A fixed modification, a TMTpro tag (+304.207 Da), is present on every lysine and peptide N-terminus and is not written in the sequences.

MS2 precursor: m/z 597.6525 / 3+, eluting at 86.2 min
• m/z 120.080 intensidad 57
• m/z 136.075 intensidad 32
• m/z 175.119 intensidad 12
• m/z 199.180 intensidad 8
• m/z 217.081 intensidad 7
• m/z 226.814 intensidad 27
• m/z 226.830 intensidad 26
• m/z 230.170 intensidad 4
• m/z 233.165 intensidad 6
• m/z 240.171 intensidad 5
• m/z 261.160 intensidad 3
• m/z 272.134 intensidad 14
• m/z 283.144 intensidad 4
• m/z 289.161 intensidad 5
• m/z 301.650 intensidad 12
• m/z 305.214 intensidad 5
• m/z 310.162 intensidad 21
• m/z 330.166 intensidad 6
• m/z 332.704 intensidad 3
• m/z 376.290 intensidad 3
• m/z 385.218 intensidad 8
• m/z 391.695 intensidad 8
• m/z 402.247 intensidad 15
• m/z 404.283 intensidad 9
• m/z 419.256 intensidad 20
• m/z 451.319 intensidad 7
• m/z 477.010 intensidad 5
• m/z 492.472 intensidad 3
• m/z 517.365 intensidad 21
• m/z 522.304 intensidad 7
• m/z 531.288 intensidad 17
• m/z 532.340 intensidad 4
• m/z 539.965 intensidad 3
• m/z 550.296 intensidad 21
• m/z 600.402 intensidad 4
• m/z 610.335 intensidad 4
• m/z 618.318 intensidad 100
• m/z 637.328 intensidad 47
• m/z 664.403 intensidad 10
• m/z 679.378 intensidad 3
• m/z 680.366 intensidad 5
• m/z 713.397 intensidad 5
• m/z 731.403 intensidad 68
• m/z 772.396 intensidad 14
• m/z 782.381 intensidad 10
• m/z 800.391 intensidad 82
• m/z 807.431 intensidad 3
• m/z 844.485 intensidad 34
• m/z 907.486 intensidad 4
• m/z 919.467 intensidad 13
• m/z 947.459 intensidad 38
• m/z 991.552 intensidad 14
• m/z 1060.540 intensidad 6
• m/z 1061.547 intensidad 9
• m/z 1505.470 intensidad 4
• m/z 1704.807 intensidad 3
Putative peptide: NMSYFLISELNR 65%; NMSYFLLSELNR 35%
Peak identities for the leading candidate:
175.119,y1
289.161,y2
402.247,y3
531.288,y4
618.318,y5
731.403,y6
844.485,y7
991.552,y8
419.256,b1
550.296,b2
637.328,b3
800.391,b4
947.459,b5
1060.540,b6
272.134,y2-17
385.218,y3-17
713.397,y6-18
782.381,b4-18
522.304,a2
772.396,a4
919.467,a5
217.081,internal SE
233.165,internal FL-28
261.160,internal FL
330.166,internal ISE
120.080,F immonium
136.075,Y immonium
305.214,whole tag

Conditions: The sample derives from Bdellovibrio bacteriovorus HD100. Peptides were generated by digestion with trypsin. The peptides were measured on Orbitrap Fusion Lumos.